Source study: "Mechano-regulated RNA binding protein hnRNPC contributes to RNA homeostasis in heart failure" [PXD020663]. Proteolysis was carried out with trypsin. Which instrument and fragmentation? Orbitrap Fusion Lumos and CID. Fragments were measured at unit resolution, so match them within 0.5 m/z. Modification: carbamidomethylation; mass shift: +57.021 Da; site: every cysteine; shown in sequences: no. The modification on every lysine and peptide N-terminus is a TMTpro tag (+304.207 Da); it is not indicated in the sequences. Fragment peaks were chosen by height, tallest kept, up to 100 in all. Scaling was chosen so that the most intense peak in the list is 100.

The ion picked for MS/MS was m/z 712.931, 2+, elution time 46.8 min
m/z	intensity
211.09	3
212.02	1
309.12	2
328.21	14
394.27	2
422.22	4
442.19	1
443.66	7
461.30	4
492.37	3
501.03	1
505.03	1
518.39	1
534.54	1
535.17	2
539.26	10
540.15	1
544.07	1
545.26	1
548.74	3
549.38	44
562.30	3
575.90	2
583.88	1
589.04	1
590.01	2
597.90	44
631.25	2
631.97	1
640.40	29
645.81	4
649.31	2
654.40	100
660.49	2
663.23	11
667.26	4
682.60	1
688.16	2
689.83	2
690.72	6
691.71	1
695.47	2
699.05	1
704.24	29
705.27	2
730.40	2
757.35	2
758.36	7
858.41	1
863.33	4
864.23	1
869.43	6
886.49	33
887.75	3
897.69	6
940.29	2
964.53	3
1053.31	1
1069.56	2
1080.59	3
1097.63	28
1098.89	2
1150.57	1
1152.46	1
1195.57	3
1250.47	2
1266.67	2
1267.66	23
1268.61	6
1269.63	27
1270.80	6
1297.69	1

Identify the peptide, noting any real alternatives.
RTPVQPNPIV [very strong]

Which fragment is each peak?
[(328.21, "y3"), (461.30, "b1"), (492.37, "b6++"), (539.26, "y5"), (540.15, "y5 M+1"), (549.38, "b7++"), (562.30, "b2"), (597.90, "b8++"), (649.31, "y6-H2O"), (654.40, "b9++"), (667.26, "y6"), (730.40, "a4"), (758.36, "b4"), (863.33, "y8"), (864.23, "y8 M+1"), (869.43, "b5-NH3"), (886.49, "b5"), (964.53, "y9"), (1080.59, "b7-NH3"), (1097.63, "b7")]